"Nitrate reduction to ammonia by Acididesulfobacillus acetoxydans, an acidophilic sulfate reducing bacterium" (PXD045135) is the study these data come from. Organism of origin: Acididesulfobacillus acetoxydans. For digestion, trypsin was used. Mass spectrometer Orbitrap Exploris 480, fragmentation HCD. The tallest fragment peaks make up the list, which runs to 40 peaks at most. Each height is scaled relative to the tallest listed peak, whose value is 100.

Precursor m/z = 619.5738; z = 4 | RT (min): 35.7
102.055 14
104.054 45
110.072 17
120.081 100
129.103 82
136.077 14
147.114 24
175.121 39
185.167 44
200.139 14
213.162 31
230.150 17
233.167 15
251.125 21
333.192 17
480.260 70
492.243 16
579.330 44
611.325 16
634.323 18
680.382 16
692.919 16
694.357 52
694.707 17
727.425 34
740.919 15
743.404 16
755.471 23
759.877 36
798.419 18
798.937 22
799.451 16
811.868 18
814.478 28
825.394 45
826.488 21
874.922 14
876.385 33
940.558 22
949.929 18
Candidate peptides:
* AFRPALAVMMEEEAARELRER	90%
Formula: C105H175N33O32S2; Calculated monoisotopic mass: 2474.2522 Da; Matched intensity: 35%; Backbone bonds with an ion: 5 of 20; Protein: 1-deoxy-D-xylulose 5-phosphate reductoisomerase (dxr, A0A8S0XZQ8); Measured neutral mass: 2474.266 Da
Ion assignments:
102.055 14 immonium E
104.054 45 immonium M
110.072 17 ?
120.081 100 immonium F
129.103 82 ?
136.077 14 ?
147.114 24 ?
175.121 39 y1
185.167 44 ?
200.139 14 ?
213.162 31 ?
230.150 17 ?
233.167 15 ?
251.125 21 ?
333.192 17 ?
480.260 70 ?
492.243 16 ?
579.330 44 ?
611.325 16 ?
634.323 18 ?
680.382 16 ?
692.919 16 ?
694.357 52 y11^2
694.707 17 ?
727.425 34 b7
740.919 15 ?
743.404 16 ?
755.471 23 ?
759.877 36 y12^2
798.419 18 ?
798.937 22 ?
799.451 16 ?
811.868 18 ?
814.478 28 ?
825.394 45 y13^2
826.488 21 b8
874.922 14 y14^2
876.385 33 ?
940.558 22 ?
949.929 18 ?